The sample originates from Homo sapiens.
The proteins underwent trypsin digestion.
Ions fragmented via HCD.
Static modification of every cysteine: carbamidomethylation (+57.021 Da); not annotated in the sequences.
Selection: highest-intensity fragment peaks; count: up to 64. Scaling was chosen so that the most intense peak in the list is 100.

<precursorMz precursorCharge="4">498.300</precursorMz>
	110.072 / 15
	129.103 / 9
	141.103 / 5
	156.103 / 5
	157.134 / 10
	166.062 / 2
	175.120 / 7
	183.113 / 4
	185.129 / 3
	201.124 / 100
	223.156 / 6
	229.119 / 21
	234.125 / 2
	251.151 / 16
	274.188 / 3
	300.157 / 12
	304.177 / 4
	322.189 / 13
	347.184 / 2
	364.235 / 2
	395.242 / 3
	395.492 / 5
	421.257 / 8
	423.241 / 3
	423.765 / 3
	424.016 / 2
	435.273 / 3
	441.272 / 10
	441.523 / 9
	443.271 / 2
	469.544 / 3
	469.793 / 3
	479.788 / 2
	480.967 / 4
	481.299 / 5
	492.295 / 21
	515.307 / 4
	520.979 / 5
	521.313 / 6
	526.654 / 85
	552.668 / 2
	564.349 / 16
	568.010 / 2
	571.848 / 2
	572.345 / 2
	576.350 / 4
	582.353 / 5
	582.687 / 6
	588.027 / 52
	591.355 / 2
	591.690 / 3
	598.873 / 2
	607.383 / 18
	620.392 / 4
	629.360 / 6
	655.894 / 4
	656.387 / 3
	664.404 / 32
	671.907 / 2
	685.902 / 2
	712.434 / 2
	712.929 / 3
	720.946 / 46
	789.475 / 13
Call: DIALHLNPRLNIKAFVR
Assignment confidence: 0.99
Competing matches: -
PTMs: none; Bonds covered: 13 of 16; Protein: Galectin-8 (LGALS8, O00214); Observed mass: 1989.171 Da; Residues the ladder does not order: P8-N11
Assignments: {"110.072": "imm. H", "157.134": "int. IA-CO", "175.120": "y1", "185.129": "int. IA", "201.124": "a2", "223.156": "int. LH-CO", "229.119": "b2", "251.151": "int. LH", "274.188": "y2", "300.157": "b3", "322.189": "int. ALH", "364.235": "int. LHL", "421.257": "y3", "435.273": "int. IALH", "441.272": "y15++++", "441.523": "y15++++ isotope", "443.271": "y11+++", "469.544": "y16++++", "469.793": "y16++++ isotope", "480.967": "y12+++", "481.299": "y12+++ isotope", "492.295": "y4", "526.654": "y13+++", "564.349": "y14+++", "588.027": "y15+++", "598.873": "y10-NH3++", "607.383": "y10++", "620.392": "y5", "629.360": "b11++", "655.894": "y11-NH3++", "664.404": "y11++", "685.902": "b12++", "712.434": "y12-NH3++", "712.929": "y12-NH3++ isotope", "720.946": "y12++", "789.475": "y13++"}